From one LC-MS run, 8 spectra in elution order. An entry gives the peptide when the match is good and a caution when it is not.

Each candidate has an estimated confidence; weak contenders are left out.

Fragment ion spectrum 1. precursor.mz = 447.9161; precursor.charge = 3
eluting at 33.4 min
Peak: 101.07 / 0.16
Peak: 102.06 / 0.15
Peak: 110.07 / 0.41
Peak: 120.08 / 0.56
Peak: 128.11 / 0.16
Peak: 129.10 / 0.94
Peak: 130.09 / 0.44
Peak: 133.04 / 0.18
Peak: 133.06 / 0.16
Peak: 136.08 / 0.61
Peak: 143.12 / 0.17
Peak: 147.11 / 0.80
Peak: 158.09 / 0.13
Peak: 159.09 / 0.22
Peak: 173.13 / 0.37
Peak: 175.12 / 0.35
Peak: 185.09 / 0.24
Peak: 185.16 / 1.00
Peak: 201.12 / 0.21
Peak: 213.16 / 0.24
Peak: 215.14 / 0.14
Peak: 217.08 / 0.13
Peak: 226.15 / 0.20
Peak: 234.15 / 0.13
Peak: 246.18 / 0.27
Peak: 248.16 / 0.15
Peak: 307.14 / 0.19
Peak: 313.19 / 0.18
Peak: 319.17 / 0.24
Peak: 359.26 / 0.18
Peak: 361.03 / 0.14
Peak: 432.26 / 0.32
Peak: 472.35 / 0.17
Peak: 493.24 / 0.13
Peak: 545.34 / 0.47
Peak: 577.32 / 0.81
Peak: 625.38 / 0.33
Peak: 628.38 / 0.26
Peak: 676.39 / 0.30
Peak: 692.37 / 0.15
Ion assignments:
101.07 imm(Q)
102.06 imm(E)
129.10 y1-H2O
130.09 y1-NH3
147.11 y1
226.15 b2
246.18 y2
313.19 b3
359.26 y3
472.35 y4
Proposed peptides:
1. KPSANDQELLVK: almost certain, 99%
Theoretical neutral mass: 1340.7300 Da; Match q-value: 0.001; From protein: BPI fold-containing family B member 1 (BPIFB1, Q8TDL5); Peptide ends: one end was not made by the enzyme

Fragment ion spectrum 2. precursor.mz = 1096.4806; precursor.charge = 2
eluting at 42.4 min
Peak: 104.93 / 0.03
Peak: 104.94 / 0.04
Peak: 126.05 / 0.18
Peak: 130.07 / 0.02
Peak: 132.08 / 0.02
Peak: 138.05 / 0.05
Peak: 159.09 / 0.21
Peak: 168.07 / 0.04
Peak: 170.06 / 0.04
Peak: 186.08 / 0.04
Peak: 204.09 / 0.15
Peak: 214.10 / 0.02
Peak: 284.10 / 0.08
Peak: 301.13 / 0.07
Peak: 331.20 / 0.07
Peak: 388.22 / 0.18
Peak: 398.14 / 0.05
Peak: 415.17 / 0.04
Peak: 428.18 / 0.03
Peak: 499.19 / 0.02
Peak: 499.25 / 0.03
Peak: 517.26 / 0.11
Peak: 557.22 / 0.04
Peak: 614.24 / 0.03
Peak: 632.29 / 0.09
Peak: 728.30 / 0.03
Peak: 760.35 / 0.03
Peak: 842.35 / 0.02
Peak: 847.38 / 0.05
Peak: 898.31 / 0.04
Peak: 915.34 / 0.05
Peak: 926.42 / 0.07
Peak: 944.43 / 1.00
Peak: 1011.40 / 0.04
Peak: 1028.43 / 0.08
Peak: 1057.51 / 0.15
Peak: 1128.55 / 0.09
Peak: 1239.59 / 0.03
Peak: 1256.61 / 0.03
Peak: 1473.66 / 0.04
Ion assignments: -
Proposed peptides: no reliable match

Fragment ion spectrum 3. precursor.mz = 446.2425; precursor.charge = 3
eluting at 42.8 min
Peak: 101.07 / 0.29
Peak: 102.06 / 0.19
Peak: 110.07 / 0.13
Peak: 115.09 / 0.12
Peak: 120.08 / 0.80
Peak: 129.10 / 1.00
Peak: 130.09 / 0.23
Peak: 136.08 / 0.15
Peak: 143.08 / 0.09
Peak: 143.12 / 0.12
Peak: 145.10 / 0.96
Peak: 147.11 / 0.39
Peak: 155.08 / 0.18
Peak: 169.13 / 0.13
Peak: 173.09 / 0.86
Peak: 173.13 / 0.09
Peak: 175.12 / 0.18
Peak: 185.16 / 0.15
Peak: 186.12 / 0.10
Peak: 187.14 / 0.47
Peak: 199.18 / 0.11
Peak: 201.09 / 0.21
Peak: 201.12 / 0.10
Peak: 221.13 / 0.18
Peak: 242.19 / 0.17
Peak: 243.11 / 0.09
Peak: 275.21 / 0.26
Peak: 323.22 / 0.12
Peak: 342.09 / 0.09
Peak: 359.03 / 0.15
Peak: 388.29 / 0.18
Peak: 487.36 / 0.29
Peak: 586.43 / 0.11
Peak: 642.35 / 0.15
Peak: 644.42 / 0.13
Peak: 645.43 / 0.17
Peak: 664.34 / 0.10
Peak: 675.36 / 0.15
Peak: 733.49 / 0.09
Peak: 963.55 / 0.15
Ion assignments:
101.07 a1
120.08 imm(F)
129.10 y1-H2O
130.09 y1-NH3
147.11 y1
242.19 y2-H2O
243.11 b3
664.34 y4
Proposed peptides:
1. QGGFLGLSN(hexnac)IK: less likely, 35%
2. TGSENDFVVLKK: less likely, 25%
3. QGGFLGLS(hexnac)NIK: less likely, 5%
4. something unlisted: less likely, 35%

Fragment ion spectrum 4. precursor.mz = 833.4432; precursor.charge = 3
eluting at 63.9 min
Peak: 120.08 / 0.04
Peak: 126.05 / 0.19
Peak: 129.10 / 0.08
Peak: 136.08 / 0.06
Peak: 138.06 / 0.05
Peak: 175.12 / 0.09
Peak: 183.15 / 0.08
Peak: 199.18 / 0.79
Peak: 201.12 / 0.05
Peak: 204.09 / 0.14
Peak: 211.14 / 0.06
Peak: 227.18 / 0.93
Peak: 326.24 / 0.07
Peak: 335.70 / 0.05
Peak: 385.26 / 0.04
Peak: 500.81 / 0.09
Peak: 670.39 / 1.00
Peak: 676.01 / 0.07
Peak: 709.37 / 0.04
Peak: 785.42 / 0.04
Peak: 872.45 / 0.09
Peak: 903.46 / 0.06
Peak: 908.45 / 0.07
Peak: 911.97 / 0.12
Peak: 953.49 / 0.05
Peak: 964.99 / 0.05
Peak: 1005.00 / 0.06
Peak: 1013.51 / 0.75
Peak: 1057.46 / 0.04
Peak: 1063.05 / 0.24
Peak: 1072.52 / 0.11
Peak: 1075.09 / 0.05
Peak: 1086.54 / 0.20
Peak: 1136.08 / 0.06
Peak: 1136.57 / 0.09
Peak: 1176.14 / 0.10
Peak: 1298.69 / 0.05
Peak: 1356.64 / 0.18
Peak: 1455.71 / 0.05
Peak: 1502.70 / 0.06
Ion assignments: -
Proposed peptides: no reliable match

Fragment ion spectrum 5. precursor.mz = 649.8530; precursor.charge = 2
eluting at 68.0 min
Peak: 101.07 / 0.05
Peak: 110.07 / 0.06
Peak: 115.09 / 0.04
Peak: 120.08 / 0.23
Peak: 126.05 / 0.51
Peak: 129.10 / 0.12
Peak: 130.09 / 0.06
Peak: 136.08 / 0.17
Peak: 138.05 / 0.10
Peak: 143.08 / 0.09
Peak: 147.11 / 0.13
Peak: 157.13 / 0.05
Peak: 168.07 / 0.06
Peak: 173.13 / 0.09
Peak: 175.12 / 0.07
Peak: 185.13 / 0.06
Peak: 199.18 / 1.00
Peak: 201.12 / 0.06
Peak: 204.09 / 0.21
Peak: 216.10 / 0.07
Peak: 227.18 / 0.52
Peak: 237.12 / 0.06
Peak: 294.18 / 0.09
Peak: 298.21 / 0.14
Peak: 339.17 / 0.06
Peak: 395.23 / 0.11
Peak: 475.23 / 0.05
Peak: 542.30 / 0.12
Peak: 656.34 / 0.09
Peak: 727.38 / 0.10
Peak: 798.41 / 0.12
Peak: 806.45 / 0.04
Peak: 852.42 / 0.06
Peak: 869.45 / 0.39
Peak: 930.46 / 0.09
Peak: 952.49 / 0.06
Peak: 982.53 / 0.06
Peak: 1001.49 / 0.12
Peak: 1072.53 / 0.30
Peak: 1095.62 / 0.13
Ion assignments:
115.09 int. AA-CO
120.08 imm(F)
129.10 y1-H2O
130.09 y1-NH3
143.08 int. AA
147.11 y1
157.13 int. LA-CO
185.13 int. LA
199.18 a2
227.18 b2
294.18 y2
298.21 b3
395.23 y3
542.30 y4
930.46 y6
1001.49 y7
1072.53 y8
Proposed peptides:
1. LLAAAN(hexnac)FTFK: less likely, 35%
2. something unlisted: more likely than not, 65%

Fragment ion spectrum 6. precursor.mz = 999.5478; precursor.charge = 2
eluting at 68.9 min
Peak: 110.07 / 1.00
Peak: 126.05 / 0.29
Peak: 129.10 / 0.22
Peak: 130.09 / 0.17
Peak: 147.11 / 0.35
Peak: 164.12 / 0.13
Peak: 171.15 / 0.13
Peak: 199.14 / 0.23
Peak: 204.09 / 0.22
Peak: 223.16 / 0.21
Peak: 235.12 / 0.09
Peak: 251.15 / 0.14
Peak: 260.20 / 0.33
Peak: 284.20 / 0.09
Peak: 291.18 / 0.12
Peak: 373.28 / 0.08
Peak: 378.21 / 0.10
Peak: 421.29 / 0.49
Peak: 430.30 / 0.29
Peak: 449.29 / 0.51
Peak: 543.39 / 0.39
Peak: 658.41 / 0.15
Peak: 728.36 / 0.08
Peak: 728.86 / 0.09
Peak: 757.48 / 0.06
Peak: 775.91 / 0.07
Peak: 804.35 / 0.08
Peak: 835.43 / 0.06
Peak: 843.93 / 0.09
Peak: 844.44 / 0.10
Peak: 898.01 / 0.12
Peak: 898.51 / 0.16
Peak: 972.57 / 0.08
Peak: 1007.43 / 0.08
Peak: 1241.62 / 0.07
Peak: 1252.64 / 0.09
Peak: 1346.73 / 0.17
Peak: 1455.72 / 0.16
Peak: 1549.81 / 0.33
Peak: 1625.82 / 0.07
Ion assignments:
110.07 imm(H)
129.10 y1-H2O
130.09 y1-NH3
147.11 y1
171.15 a2
199.14 b2
223.16 int. LH-CO
235.12 int. HP
251.15 int. LH
260.20 y2
284.20 int. IGL
373.28 y3
421.29 a4
430.30 y4
449.29 b4
543.39 y5
658.41 y6
728.36 b11(2+)
728.86 b11(2+)+i
757.48 y7
843.93 y13(2+)
844.44 y13(2+)+i
972.57 y9
1241.62 b9
1455.72 b11
1549.81 y12
1625.82 b13
Proposed peptides:
1. VVLHPN(hexnac)YSQVDIGLIK: highly likely, 85%
2. something unlisted: less likely, 15%
Theoretical neutral mass: 1997.0833 Da; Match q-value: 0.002; From protein: Haptoglobin (HP, P00738)

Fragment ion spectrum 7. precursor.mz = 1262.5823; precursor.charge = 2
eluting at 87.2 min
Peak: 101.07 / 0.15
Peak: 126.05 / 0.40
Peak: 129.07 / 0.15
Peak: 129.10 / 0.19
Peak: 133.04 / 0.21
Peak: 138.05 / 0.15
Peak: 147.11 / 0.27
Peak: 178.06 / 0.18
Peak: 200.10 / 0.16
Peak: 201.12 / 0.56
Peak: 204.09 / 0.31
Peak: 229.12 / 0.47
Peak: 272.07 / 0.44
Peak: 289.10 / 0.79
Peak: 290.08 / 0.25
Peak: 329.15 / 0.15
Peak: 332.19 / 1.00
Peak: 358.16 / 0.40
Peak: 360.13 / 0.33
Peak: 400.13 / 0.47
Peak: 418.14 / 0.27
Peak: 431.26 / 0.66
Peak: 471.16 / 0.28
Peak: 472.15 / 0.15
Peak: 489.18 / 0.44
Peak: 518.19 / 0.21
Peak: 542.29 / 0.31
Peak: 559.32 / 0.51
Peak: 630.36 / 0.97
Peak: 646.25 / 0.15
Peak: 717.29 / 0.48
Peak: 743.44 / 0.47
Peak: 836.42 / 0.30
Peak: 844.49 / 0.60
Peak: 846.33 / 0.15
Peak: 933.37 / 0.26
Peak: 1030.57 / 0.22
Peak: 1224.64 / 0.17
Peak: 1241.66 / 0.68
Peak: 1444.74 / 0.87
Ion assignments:
101.07 imm(Q)
129.10 y1-H2O
133.04 imm(C(cam))
147.11 y1
200.10 int. QA
201.12 a2
229.12 b2
272.07 int. EC(cam)-H2O
289.10 int. C(cam)Q
290.08 int. EC(cam)
329.15 int. QAE
332.19 y3
358.16 b3
360.13 int. C(cam)QA
400.13 int. EC(cam)Q-H2O
418.14 int. EC(cam)Q
431.26 y4
489.18 int. EC(cam)QA
518.19 b4
542.29 y5-NH3
559.32 y5
630.36 y6
646.25 b5
717.29 b6
743.44 y7
844.49 y8
846.33 b7
1030.57 y9
1444.74 y11
Proposed peptides:
1. DIEC(cam)QAESFPN(hexnac)WTLAQVGQK: about even, 40%
2. DIEC(cam)QAES(hexnac)FPNWTLAQVGQK: less likely, 30%
3. something unlisted: less likely, 30%
The site of the modification is ambiguous.

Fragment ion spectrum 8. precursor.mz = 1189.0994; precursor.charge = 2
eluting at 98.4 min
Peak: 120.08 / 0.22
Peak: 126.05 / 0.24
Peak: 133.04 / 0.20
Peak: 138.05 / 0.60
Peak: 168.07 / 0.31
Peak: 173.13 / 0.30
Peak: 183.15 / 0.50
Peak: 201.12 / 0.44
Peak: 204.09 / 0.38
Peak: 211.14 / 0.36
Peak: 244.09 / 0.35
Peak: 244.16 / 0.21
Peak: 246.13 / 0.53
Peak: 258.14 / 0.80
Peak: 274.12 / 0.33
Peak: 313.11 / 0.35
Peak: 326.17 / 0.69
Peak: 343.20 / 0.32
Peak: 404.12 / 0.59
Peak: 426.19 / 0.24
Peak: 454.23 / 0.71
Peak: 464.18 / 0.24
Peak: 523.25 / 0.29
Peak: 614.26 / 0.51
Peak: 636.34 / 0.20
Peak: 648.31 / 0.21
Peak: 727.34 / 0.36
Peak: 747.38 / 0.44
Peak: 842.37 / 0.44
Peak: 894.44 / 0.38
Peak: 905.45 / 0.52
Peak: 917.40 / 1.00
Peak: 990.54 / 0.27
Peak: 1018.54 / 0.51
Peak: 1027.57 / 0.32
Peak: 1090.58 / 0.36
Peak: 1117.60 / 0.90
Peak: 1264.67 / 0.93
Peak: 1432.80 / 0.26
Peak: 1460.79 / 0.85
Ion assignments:
120.08 imm(F)
133.04 imm(C(cam))
173.13 a2
201.12 b2
258.14 b3
326.17 int. PID
404.12 int. DQC(cam)
454.23 int. LPEN
464.18 y4
614.26 int. PIDQC(cam)
648.31 int. PENH(cam)I
727.34 int. PIDQC(cam)I
747.38 int. PENH(cam)IV
905.45 b8
917.40 y8
990.54 a9
1018.54 b9
1117.60 b10
1264.67 b11
1432.80 a13
1460.79 b13
Proposed peptides:
1. SLGLPENH(cam)IVFPVPIDQC(cam)IDG: less likely, 25%
2. SLGLPE(cam)NHIVFPVPIDQC(cam)IDG: less likely, 15%
3. something unlisted: about even, 60%
The site of the modification is ambiguous.

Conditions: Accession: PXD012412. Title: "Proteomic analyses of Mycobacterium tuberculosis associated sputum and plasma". The study covers Mycobacterium tuberculosis and Homo sapiens. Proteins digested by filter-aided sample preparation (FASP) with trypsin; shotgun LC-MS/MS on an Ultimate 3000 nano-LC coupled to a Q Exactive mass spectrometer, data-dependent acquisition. Conditions of this sample: extract: FASP tryptic digest. Protease used: trypsin. Peptides were fragmented with HCD and the spectra were recorded on Q Exactive.